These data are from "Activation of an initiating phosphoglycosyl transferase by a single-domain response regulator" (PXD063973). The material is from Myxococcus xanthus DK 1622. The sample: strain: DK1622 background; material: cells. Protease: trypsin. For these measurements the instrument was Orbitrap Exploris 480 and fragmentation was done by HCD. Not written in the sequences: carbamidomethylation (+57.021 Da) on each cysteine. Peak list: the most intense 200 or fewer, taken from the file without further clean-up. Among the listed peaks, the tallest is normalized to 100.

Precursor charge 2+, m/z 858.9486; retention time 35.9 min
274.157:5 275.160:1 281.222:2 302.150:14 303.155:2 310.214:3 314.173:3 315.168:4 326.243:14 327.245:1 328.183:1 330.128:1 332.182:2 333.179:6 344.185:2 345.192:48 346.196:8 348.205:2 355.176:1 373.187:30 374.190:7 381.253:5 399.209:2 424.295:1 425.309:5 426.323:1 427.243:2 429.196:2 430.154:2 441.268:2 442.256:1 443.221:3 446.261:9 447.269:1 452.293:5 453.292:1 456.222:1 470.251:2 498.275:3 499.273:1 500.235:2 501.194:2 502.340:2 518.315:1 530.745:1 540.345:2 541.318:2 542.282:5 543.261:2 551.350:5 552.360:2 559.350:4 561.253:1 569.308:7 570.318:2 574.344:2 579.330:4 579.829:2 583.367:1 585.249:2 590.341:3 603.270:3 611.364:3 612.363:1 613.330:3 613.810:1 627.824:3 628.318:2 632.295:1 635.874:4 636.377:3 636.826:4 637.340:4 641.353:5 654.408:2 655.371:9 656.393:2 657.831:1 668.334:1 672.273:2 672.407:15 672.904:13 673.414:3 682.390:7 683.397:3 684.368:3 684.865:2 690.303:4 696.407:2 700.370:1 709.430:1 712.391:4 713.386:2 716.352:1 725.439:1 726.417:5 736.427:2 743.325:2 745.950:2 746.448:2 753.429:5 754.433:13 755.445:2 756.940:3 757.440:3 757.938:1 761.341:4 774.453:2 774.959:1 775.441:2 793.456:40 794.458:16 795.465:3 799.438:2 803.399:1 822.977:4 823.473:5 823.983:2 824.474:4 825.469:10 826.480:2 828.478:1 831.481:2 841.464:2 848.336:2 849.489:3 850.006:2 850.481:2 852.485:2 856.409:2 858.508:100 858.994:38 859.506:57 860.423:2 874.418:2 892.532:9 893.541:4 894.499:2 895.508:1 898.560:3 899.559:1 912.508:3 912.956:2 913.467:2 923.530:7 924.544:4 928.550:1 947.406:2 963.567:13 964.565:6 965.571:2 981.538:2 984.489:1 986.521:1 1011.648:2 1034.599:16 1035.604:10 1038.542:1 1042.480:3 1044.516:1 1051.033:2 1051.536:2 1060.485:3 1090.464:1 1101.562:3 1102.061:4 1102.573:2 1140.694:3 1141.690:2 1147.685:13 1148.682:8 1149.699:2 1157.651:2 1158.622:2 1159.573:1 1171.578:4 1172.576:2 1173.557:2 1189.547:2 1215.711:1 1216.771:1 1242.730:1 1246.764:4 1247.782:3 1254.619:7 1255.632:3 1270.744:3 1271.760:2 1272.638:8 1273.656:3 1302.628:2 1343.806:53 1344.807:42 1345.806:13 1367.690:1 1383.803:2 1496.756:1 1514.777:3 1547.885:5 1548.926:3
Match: VLIVDDVASSGDTLELA
Probability: 0.90
Modifications: none; Formula: C74H125N17O29; Matched intensity: 10%; Backbone bonds with an ion: 11 of 16; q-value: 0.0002; From protein: Phosphoribosyl transferase domain protein (MXAN_1075, Q1DDD8); Position in protein: 170-186; Organism: Myxococcus xanthus; Order taken from the database: V1-I3, S10-D12, L16-A17
Identified fragments: y3-H2O at 314.173; b3 at 326.243; b3 M+1 at 327.245; y3 at 332.182; b4 at 425.309; b5 at 540.345; b6 at 655.371; b7-H2O at 736.427; b7 at 754.433; b8 at 825.469; b8 M+1 at 826.480; y9-H2O at 874.418; b9-H2O at 894.499; b9-H2O M+1 at 895.508; b9 at 912.508; b10-H2O at 981.538; b11-H2O at 1038.542; y11-H2O at 1044.516; b12 at 1171.578; b12 M+1 at 1172.576; b13-H2O at 1254.619; b13-H2O M+1 at 1255.632; b13 at 1272.638; b14-H2O at 1367.690; b15-H2O at 1496.756; b15 at 1514.777